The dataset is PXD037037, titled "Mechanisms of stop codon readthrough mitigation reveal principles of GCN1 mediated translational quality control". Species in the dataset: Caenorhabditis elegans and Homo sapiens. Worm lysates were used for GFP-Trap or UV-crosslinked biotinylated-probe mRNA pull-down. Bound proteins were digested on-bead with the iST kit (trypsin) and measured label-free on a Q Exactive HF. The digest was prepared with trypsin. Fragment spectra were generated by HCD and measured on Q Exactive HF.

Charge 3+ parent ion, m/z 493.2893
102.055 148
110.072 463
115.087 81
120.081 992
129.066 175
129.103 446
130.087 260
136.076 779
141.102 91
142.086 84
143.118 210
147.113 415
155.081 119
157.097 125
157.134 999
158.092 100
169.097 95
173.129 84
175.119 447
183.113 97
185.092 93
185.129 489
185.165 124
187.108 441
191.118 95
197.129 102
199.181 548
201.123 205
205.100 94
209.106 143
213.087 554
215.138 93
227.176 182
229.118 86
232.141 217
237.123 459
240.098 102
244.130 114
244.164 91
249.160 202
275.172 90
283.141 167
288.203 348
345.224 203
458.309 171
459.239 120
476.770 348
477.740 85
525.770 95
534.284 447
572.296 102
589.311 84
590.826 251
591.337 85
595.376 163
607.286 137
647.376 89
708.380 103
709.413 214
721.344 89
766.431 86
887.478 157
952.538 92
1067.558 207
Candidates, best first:
  AIIIDGK(cm)NHLLGR 0.75
Peak assignments:
102.055 148 ?
110.072 463 imm. H
115.087 81 ?
120.081 992 ?
129.066 175 ?
129.103 446 ?
130.087 260 ?
136.076 779 ?
141.102 91 ?
142.086 84 ?
143.118 210 ?
147.113 415 ?
155.081 119 ?
157.097 125 ?
157.134 999 a2
158.092 100 y1-17
169.097 95 ?
173.129 84 ?
175.119 447 y1
183.113 97 ?
185.092 93 ?
185.129 489 b2
185.165 124 ?
187.108 441 ?
191.118 95 ?
197.129 102 ?
199.181 548 ?
201.123 205 ?
205.100 94 ?
209.106 143 ?
213.087 554 ?
215.138 93 ?
227.176 182 ?
229.118 86 ?
232.141 217 y2
237.123 459 ?
240.098 102 ?
244.130 114 ?
244.164 91 ?
249.160 202 ?
275.172 90 ?
283.141 167 ?
288.203 348 ?
345.224 203 y3
458.309 171 y4
459.239 120 ?
476.770 348 y8^2+
477.740 85 ?
525.770 95 y9-17^2+
534.284 447 y9^2+
572.296 102 ?
589.311 84 ?
590.826 251 y10^2+
591.337 85 ?
595.376 163 ?
607.286 137 ?
647.376 89 ?
708.380 103 ?
709.413 214 y6
721.344 89 ?
766.431 86 ?
887.478 157 ?
952.538 92 y8
1067.558 207 y9